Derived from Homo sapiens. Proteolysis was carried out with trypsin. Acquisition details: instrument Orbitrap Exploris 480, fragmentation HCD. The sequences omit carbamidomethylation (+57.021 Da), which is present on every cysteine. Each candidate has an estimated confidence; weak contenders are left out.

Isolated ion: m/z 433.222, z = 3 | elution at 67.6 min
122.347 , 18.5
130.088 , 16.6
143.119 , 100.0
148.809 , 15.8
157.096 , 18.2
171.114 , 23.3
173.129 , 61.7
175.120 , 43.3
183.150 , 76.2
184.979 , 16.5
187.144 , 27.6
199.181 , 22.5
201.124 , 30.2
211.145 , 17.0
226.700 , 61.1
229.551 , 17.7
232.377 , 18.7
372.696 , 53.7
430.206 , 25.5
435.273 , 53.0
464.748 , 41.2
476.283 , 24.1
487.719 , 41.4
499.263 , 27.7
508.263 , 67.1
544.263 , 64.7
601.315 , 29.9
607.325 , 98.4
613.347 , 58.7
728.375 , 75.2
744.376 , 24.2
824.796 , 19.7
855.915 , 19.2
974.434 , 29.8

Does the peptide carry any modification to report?
No modification to report.

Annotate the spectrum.
  175.12 y1
  435.27 y3
  607.33 y5
  744.38 y6
  372.70 y6(2+)
  430.21 y7(2+)
  974.43 y8
  487.72 y8(2+)
  544.26 y9(2+)
  211.15 b2
  183.15 a2

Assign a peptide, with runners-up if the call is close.
PLLDDHGDFIR (confidence 0.99)